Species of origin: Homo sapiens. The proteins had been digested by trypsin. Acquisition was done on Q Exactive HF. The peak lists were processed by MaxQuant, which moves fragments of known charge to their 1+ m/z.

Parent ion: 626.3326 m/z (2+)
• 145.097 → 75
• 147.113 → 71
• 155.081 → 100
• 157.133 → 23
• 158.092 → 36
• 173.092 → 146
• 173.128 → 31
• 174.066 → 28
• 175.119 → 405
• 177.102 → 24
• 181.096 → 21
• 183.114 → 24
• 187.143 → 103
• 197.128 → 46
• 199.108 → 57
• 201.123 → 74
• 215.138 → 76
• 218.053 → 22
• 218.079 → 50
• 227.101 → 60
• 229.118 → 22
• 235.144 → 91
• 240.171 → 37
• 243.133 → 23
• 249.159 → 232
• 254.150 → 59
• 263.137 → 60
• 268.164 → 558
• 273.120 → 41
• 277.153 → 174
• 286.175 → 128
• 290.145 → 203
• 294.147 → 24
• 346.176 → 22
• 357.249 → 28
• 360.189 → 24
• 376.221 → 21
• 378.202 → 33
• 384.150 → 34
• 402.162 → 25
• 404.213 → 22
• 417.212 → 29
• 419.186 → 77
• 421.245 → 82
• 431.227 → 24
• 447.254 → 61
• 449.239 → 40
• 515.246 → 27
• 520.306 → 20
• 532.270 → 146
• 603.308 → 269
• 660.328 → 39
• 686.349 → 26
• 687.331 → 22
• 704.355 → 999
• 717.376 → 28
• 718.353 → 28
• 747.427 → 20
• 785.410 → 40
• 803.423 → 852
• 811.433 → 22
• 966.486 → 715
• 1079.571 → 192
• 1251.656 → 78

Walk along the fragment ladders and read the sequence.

A precursor at m/z 626.3326 with charge 2+ means a neutral mass of 1250.651 Da.

Beginning at water plus a proton (19.018), read the y ions from the C-terminus:
y1 175.119: +156.101 = R
y2 290.145: +115.026 = D
y3 419.186: +129.041 = E
y4 532.270: +113.084 = L/I
y5 603.308: +71.038 = A
y6 704.355: +101.047 = T
y7 803.423: +99.068 = V
y8 966.486: +163.063 = Y
y9 1079.571: +113.085 = L/I
MH+ minus the last y ion: 172.09 = maybe A + T; order not shown

The b ladder begins at 1.007 (a proton) and is read from the N-terminus:
b2 173.092: +172.085 = maybe A + T; order not shown
b3 286.175: +113.083 = L/I
b4 449.239: +163.064 = Y

Reading, N- to C-terminus: {172.085}LYVTALEDR (unresolved stretches are given as masses). Mass does not tell L from I, so L stands for either.

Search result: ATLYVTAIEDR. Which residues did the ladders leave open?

- AT: calculated 172.085, observed 172.085
The peptide's calculated mass is 1250.651 Da.

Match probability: 0.99
Annotation: 175.119 is y1, 290.145 is y2, 419.186 is y3, 532.270 is y4, 603.308 is y5, 704.355 is y6, 803.423 is y7, 966.486 is y8, 1079.571 is y9, 173.092 is b2, 286.175 is b3, 449.239 is b4, 158.092 is y1-NH3, 273.120 is y2-NH3, 402.162 is y3-NH3, 515.246 is y4-NH3, 686.349 is y6-H2O, 687.331 is y6-NH3, 785.410 is y7-H2O, 155.081 is b2-H2O, 268.164 is b3-H2O, 431.227 is b4-H2O, 145.097 is a2, 421.245 is a4, 1251.656 is precursor, 173.128 is VT-CO internal, 183.114 is VT-H2O internal, 187.143 is TL-CO internal, 197.128 is TL-H2O internal, 201.123 is VT internal, 215.138 is TL internal, 235.144 is YV-CO internal, 243.133 is IE internal, 249.159 is LY-CO internal, 263.137 is YV internal, 277.153 is LY internal, 360.189 is TLY-H2O internal, 376.221 is LYV internal, 378.202 is TLY internal